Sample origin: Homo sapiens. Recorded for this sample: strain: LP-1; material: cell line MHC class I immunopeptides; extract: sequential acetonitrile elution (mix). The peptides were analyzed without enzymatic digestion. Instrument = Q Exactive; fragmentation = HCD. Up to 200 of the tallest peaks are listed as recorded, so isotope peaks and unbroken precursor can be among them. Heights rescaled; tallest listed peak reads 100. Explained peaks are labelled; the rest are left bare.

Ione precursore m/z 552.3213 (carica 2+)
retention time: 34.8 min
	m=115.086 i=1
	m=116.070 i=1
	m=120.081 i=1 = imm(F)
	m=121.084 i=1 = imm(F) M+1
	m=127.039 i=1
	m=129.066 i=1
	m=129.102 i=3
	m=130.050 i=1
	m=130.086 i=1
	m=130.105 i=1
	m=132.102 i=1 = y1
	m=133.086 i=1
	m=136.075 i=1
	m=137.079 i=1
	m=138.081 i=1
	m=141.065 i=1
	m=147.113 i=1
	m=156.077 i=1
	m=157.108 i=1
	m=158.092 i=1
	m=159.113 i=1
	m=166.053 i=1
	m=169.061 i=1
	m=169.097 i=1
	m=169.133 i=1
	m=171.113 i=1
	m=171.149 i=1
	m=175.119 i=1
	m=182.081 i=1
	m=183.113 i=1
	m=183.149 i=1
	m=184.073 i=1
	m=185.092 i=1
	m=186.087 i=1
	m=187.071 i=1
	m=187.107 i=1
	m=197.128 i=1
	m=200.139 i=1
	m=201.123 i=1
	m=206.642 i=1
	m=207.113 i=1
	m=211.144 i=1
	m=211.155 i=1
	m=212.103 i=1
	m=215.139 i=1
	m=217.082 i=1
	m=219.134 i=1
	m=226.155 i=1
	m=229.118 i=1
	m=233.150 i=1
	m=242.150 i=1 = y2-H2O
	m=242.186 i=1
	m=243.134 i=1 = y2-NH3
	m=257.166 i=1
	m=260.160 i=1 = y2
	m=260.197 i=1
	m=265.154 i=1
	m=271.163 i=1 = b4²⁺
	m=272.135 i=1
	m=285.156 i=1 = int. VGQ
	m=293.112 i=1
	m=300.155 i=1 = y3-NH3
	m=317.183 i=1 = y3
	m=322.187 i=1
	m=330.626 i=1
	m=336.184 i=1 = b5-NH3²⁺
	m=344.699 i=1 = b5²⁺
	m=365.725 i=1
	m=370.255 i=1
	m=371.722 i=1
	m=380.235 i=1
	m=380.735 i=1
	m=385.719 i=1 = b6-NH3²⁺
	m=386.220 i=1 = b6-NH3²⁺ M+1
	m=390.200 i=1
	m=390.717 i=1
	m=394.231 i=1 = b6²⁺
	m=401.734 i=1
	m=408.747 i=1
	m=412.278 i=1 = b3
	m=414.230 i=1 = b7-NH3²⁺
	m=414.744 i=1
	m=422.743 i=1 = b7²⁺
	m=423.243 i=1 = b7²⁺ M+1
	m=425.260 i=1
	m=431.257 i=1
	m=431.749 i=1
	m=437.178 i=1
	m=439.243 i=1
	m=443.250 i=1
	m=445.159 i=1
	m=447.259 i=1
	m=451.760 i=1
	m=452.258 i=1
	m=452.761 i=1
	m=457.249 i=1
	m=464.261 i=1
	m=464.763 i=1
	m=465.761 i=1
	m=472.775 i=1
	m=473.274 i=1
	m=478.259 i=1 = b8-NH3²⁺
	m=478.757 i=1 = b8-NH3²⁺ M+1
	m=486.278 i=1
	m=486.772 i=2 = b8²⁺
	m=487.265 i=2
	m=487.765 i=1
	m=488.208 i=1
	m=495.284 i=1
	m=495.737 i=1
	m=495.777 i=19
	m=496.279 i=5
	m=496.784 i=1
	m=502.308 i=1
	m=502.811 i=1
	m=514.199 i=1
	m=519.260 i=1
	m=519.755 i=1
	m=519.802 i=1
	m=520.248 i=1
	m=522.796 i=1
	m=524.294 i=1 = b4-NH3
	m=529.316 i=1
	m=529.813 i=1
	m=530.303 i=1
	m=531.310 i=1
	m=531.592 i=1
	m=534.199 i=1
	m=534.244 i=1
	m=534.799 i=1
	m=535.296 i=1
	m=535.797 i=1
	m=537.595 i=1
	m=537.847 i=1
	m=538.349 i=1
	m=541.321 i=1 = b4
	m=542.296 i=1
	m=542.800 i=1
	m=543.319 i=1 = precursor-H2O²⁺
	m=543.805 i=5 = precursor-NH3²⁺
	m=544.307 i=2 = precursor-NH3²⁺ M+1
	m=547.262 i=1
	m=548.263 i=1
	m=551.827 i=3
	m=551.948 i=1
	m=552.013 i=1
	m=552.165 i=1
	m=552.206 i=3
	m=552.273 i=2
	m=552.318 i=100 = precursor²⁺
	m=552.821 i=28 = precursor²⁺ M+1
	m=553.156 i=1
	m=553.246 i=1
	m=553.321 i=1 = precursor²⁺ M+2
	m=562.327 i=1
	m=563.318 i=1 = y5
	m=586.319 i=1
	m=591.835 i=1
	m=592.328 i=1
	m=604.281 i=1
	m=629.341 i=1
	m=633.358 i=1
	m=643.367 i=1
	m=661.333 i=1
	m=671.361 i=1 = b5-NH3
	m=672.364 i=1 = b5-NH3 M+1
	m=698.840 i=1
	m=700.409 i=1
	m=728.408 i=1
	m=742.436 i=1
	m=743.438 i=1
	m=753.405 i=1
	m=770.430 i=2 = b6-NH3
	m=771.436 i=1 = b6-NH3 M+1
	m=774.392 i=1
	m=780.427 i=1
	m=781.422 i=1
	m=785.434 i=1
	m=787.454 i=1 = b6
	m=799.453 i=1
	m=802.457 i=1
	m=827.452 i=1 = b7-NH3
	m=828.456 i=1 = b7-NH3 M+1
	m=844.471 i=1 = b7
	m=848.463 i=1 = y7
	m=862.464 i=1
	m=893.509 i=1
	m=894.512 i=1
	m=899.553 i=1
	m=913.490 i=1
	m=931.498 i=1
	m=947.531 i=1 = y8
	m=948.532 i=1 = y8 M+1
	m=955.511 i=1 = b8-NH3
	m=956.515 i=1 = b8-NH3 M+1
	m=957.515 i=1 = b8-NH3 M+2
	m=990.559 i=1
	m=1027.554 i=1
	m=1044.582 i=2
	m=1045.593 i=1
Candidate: RVREFVGQL (prob. 0.99)
Modified residues: none; Monoisotopic mass: 1102.6247 Da; Cleavages seen: 8 of 8; Protein match: von Willebrand factor A domain-containing protein 1 (VWA1, Q6PCB0); Position in protein: 52-60; Order taken from the database: none